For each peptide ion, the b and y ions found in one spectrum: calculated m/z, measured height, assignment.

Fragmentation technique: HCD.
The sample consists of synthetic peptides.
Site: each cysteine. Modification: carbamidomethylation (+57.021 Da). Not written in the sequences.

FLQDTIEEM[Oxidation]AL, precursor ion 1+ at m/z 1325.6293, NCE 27
peak_mz=605.2930 height=100 assignment=b5
peak_mz=976.4622 height=77 assignment=b8
peak_mz=847.4196 height=73 assignment=b7
peak_mz=1123.4976 height=63 assignment=b9
peak_mz=1194.5347 height=60 assignment=b10
peak_mz=718.3770 height=59 assignment=b6
peak_mz=504.2453 height=54 assignment=b4
peak_mz=389.2183 height=37 assignment=b3
peak_mz=608.2596 height=29 assignment=y5
peak_mz=350.1744 height=28 assignment=y3
peak_mz=1065.4769 height=26 assignment=y9
peak_mz=721.3437 height=23 assignment=y6
peak_mz=479.2170 height=18 assignment=y4
peak_mz=261.1598 height=17 assignment=b2
peak_mz=822.3914 height=14 assignment=y7
peak_mz=203.1390 height=6 assignment=y2

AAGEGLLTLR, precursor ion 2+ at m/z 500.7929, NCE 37
peak_mz=672.4403 height=100 assignment=y6
peak_mz=858.5043 height=82 assignment=y8
peak_mz=502.3347 height=54 assignment=y4
peak_mz=143.0815 height=43 assignment=b2
peak_mz=389.2507 height=32 assignment=y3
peak_mz=175.1190 height=23 assignment=y1
peak_mz=200.1030 height=21 assignment=b3
peak_mz=615.4188 height=16 assignment=y5
peak_mz=801.4828 height=16 assignment=y7
peak_mz=288.2030 height=9 assignment=y2
peak_mz=929.5414 height=8 assignment=y9
peak_mz=329.1456 height=2 assignment=b4
peak_mz=386.1670 height=1 assignment=b5
peak_mz=308.2130 height=1 assignment=y5++

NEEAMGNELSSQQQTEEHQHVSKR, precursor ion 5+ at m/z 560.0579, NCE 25
peak_mz=603.6260 height=100 assignment=y15+++
peak_mz=641.3207 height=36 assignment=y16+++
peak_mz=574.6153 height=27 assignment=y14+++
peak_mz=625.8154 height=22 assignment=y10++
peak_mz=875.3199 height=20 assignment=b8
peak_mz=753.8740 height=20 assignment=y12++
peak_mz=689.8447 height=16 assignment=y11++
peak_mz=575.2916 height=15 assignment=y9++
peak_mz=444.1725 height=14 assignment=b4
peak_mz=244.0928 height=13 assignment=b2
peak_mz=545.6046 height=12 assignment=y13+++
peak_mz=904.9354 height=8 assignment=y15++
peak_mz=817.9033 height=7 assignment=y13++
peak_mz=575.2130 height=7 assignment=b5
peak_mz=632.2344 height=6 assignment=b6
peak_mz=861.4193 height=5 assignment=y14++
peak_mz=373.1354 height=5 assignment=b3
peak_mz=502.9185 height=4 assignment=y12+++
peak_mz=510.7703 height=4 assignment=y8++
peak_mz=446.2490 height=3 assignment=y7++
peak_mz=175.1190 height=3 assignment=y1
peak_mz=684.3349 height=2 assignment=y17+++
peak_mz=741.3563 height=2 assignment=y19+++
peak_mz=489.3144 height=2 assignment=y4
peak_mz=390.2459 height=1 assignment=y3
peak_mz=460.2322 height=1 assignment=y11+++

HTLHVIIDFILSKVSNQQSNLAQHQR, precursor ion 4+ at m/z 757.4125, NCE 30
peak_mz=465.2638 height=100 assignment=b8++
peak_mz=639.3322 height=96 assignment=y5
peak_mz=919.4850 height=84 assignment=y16++
peak_mz=538.7980 height=72 assignment=b9++
peak_mz=568.2950 height=68 assignment=y4
peak_mz=175.1190 height=68 assignment=y1
peak_mz=588.3253 height=62 assignment=b5
peak_mz=953.4911 height=61 assignment=y8
peak_mz=862.9430 height=57 assignment=y15++
peak_mz=239.1139 height=46 assignment=b2
peak_mz=819.4269 height=45 assignment=y14++
peak_mz=866.4591 height=44 assignment=y7
peak_mz=755.3795 height=43 assignment=y13++
peak_mz=752.4162 height=42 assignment=y6
peak_mz=489.2568 height=41 assignment=b4
peak_mz=440.2365 height=41 assignment=y3
peak_mz=294.6663 height=40 assignment=b5++
peak_mz=1076.5887 height=39 assignment=b9
peak_mz=351.2083 height=38 assignment=b6++
peak_mz=929.5203 height=34 assignment=b8
peak_mz=303.1775 height=33 assignment=y2
peak_mz=1107.0747 height=31 assignment=y19++
peak_mz=701.4093 height=31 assignment=b6
peak_mz=705.8453 height=30 assignment=y12++
peak_mz=595.3400 height=29 assignment=b10++
peak_mz=976.0270 height=26 assignment=y17++
peak_mz=352.1979 height=14 assignment=b3
peak_mz=320.1697 height=13 assignment=y5++
peak_mz=613.3257 height=11 assignment=y16+++
peak_mz=700.0433 height=11 assignment=y18+++
peak_mz=651.8821 height=10 assignment=b11++
peak_mz=245.1321 height=10 assignment=b4++
peak_mz=433.7332 height=10 assignment=y7++
peak_mz=407.7503 height=9 assignment=b7++
peak_mz=546.6204 height=9 assignment=y14+++

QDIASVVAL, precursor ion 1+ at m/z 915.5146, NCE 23
peak_mz=713.3828 height=100 assignment=b7
peak_mz=614.3144 height=78 assignment=b6
peak_mz=784.4199 height=70 assignment=b8
peak_mz=428.2140 height=22 assignment=b4
peak_mz=515.2460 height=15 assignment=b5
peak_mz=488.3079 height=10 assignment=y5
peak_mz=357.1768 height=9 assignment=b3

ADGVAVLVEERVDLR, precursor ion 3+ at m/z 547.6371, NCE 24
peak_mz=649.8750 height=100 assignment=y11++
peak_mz=727.9199 height=29 assignment=y13++
peak_mz=614.3564 height=27 assignment=y10++
peak_mz=564.8222 height=20 assignment=y9++
peak_mz=288.2030 height=20 assignment=y2
peak_mz=187.0713 height=12 assignment=b2
peak_mz=244.0928 height=12 assignment=b3
peak_mz=343.1612 height=11 assignment=b4
peak_mz=508.2802 height=8 assignment=y8++
peak_mz=785.4334 height=6 assignment=y14++
peak_mz=699.4092 height=5 assignment=y12++
peak_mz=414.1983 height=3 assignment=b5
peak_mz=458.7460 height=2 assignment=y7++
peak_mz=513.2667 height=2 assignment=b6
peak_mz=394.2247 height=2 assignment=y6++
peak_mz=175.1190 height=1 assignment=y1
peak_mz=626.3508 height=1 assignment=b7
peak_mz=658.3995 height=1 assignment=y5
peak_mz=329.7034 height=1 assignment=y5++
peak_mz=725.4192 height=1 assignment=b8
peak_mz=502.2984 height=1 assignment=y4
peak_mz=403.2299 height=1 assignment=y3
peak_mz=677.3541 height=1 assignment=b13++

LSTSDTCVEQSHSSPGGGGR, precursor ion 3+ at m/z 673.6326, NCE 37
peak_mz=674.3217 height=100 assignment=y8
peak_mz=500.2576 height=99 assignment=y6
peak_mz=898.4126 height=58 assignment=y10
peak_mz=587.2896 height=53 assignment=y7
peak_mz=811.3806 height=47 assignment=y9
peak_mz=1155.5138 height=46 assignment=y12
peak_mz=1026.4712 height=35 assignment=y11
peak_mz=201.1234 height=29 assignment=b2
peak_mz=707.8101 height=25 assignment=y14++
peak_mz=627.7947 height=22 assignment=y13++
peak_mz=758.3339 height=22 assignment=y15++
peak_mz=1254.5822 height=18 assignment=y13
peak_mz=175.1190 height=16 assignment=y1
peak_mz=859.3633 height=16 assignment=y17++
peak_mz=578.2605 height=14 assignment=y12++
peak_mz=403.2048 height=13 assignment=y5
peak_mz=815.8474 height=11 assignment=y16++
peak_mz=406.1939 height=11 assignment=y9++
peak_mz=953.4032 height=7 assignment=y19++
peak_mz=513.7392 height=6 assignment=y11++
peak_mz=449.7099 height=6 assignment=y10++
peak_mz=346.1833 height=6 assignment=y4
peak_mz=909.8872 height=4 assignment=y18++
peak_mz=289.1619 height=4 assignment=y3
peak_mz=232.1404 height=3 assignment=y2

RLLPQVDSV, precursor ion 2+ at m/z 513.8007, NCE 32
peak_mz=383.2765 height=100 assignment=b3
peak_mz=608.3879 height=93 assignment=b5
peak_mz=822.4832 height=77 assignment=b7
peak_mz=205.1183 height=47 assignment=y2
peak_mz=707.4563 height=38 assignment=b6
peak_mz=118.0863 height=19 assignment=y1
peak_mz=909.5153 height=18 assignment=b8
peak_mz=644.3250 height=13 assignment=y6
peak_mz=304.6976 height=11 assignment=b5++
peak_mz=270.1924 height=8 assignment=b2
peak_mz=320.1452 height=5 assignment=y3
peak_mz=480.3293 height=4 assignment=b4
peak_mz=240.6683 height=3 assignment=b4++
peak_mz=354.2318 height=3 assignment=b6++
peak_mz=455.2613 height=2 assignment=b8++
peak_mz=419.2137 height=1 assignment=y4
peak_mz=411.7452 height=1 assignment=b7++
peak_mz=547.2722 height=1 assignment=y5

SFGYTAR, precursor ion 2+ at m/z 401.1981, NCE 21
peak_mz=567.2885 height=100 assignment=y5
peak_mz=235.1077 height=19 assignment=b2
peak_mz=510.2671 height=9 assignment=y4
peak_mz=357.6821 height=8 assignment=y6++
peak_mz=347.2037 height=7 assignment=y3
peak_mz=292.1292 height=5 assignment=b3
peak_mz=714.3569 height=2 assignment=y6
peak_mz=175.1190 height=2 assignment=y1
peak_mz=246.1561 height=2 assignment=y2

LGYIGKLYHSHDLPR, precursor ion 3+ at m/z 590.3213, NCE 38
peak_mz=385.2558 height=100 assignment=y3
peak_mz=724.3737 height=91 assignment=y6
peak_mz=861.4326 height=78 assignment=y7
peak_mz=661.8518 height=63 assignment=y11++
peak_mz=1024.4958 height=60 assignment=y8
peak_mz=272.1717 height=44 assignment=y2
peak_mz=175.1190 height=44 assignment=y1
peak_mz=637.3416 height=40 assignment=y5
peak_mz=334.1761 height=35 assignment=b3
peak_mz=1137.5800 height=34 assignment=y9
peak_mz=500.2827 height=34 assignment=y4
peak_mz=569.2936 height=25 assignment=y9++
peak_mz=171.1128 height=23 assignment=b2
peak_mz=431.2199 height=21 assignment=y7++
peak_mz=718.3939 height=21 assignment=y12++
peak_mz=633.3411 height=18 assignment=y10++
peak_mz=512.7516 height=15 assignment=y8++
peak_mz=319.1745 height=13 assignment=y5++
peak_mz=1322.6964 height=13 assignment=y11
peak_mz=362.6905 height=10 assignment=y6++
peak_mz=828.4363 height=10 assignment=y14++
peak_mz=632.3766 height=8 assignment=b6
peak_mz=745.4607 height=4 assignment=b7
peak_mz=1265.6749 height=4 assignment=y10
peak_mz=635.3406 height=3 assignment=b11++
peak_mz=799.9255 height=3 assignment=y13++

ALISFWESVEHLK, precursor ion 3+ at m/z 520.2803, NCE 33
peak_mz=712.3988 height=100 assignment=y6
peak_mz=841.4414 height=98 assignment=y7
peak_mz=185.1284 height=82 assignment=b2
peak_mz=1027.5208 height=78 assignment=y8
peak_mz=631.3142 height=47 assignment=y10++
peak_mz=514.2640 height=38 assignment=y8++
peak_mz=587.7982 height=34 assignment=y9++
peak_mz=526.2984 height=30 assignment=y4
peak_mz=397.2558 height=28 assignment=y3
peak_mz=687.8563 height=27 assignment=y11++
peak_mz=625.3668 height=21 assignment=y5
peak_mz=1174.5891 height=20 assignment=y9
peak_mz=1261.6212 height=19 assignment=y10
peak_mz=147.1128 height=18 assignment=y1
peak_mz=260.1969 height=17 assignment=y2
peak_mz=298.2125 height=6 assignment=b3
peak_mz=356.7030 height=4 assignment=y6++
peak_mz=385.2445 height=3 assignment=b4
peak_mz=313.1870 height=2 assignment=y5++
peak_mz=532.3130 height=1 assignment=b5

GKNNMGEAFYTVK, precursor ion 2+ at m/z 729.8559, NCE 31
peak_mz=914.4618 height=100 assignment=y8
peak_mz=186.1237 height=65 assignment=b2
peak_mz=1273.5881 height=52 assignment=y11
peak_mz=147.1128 height=47 assignment=y1
peak_mz=1045.5023 height=45 assignment=y9
peak_mz=1159.5452 height=36 assignment=y10
peak_mz=246.1812 height=35 assignment=y2
peak_mz=347.2289 height=35 assignment=y3
peak_mz=728.3978 height=34 assignment=y6
peak_mz=510.2922 height=30 assignment=y4
peak_mz=657.3607 height=22 assignment=y5
peak_mz=300.1666 height=20 assignment=b3
peak_mz=857.4404 height=15 assignment=y7
peak_mz=545.2501 height=14 assignment=b5
peak_mz=949.4196 height=14 assignment=b9
peak_mz=701.3452 height=12 assignment=y12++
peak_mz=414.2096 height=11 assignment=b4
peak_mz=1213.5306 height=9 assignment=b11
peak_mz=1112.4829 height=9 assignment=b10
peak_mz=1312.5990 height=7 assignment=b12
peak_mz=802.3512 height=6 assignment=b8
peak_mz=731.3141 height=6 assignment=b7
peak_mz=607.2690 height=3 assignment=b11++

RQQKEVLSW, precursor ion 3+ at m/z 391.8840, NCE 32
peak_mz=205.0972 height=100 assignment=y1
peak_mz=413.2256 height=66 assignment=b3
peak_mz=670.3631 height=46 assignment=b5
peak_mz=335.6852 height=43 assignment=b5++
peak_mz=541.3205 height=39 assignment=b4
peak_mz=385.2194 height=34 assignment=b6++
peak_mz=292.1292 height=30 assignment=y2
peak_mz=285.1670 height=27 assignment=b2
peak_mz=769.4315 height=13 assignment=b6